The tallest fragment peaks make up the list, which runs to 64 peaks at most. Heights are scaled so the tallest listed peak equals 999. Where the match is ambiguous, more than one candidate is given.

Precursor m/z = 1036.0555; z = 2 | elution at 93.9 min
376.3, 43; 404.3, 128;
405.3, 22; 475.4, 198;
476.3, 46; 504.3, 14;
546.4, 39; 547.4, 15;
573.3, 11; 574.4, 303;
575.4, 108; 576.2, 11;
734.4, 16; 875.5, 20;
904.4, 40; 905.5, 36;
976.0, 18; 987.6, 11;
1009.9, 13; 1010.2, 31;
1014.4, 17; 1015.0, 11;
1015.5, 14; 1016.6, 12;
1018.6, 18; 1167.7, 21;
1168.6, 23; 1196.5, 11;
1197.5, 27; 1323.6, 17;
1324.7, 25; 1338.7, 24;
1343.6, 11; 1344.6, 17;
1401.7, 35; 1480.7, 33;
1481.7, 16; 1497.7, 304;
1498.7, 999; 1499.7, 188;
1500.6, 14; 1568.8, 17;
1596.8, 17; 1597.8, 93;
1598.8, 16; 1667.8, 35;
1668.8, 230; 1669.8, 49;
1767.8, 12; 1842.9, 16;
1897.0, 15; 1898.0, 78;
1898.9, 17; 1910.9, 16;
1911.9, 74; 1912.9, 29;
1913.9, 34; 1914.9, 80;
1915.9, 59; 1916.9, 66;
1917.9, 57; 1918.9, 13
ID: (tmtpro)-VAVPGFYEGITELTDR, probability 99%
Calculated mass: 2070.0958 Da
Explained intensity: 35%
Cleavages seen: 8 of 15
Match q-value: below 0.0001
Protein match: Acetylornithine deacetylase/Succinyl-diaminopimelate desuccinylase-related deacylase (KY5_5305, A0A291QFT8)
Location: 257-272
Measured neutral mass: 2070.096 Da
Fragment ions: 504.3 = y4 | 734.4 = y6 | 904.4 = y8 | 1497.7 = y13 | 1667.8 = y15 | 404.3 = b1 | 475.4 = b2 | 574.4 = b3 | 875.5 = b6 | 1167.7 = b8 | 1897.0 = b15 | 1480.7 = y13-NH3 | 376.3 = a1 | 546.4 = a3 | 405.3 = b1 isotope | 476.3 = b2 isotope | 575.4 = b3 isotope | 1481.7 = y13-NH3 isotope

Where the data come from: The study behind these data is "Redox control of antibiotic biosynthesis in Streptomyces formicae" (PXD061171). Organism: Streptomyces formicae. Conditions of this sample: material: whole-cell biomass; medium: SFM agar; time: 5 days growth. Cleavage enzyme: trypsin. The peptide ions were fragmented by CID; the mass spectrometer was Orbitrap Eclipse. Fragment tolerance: 0.5 m/z.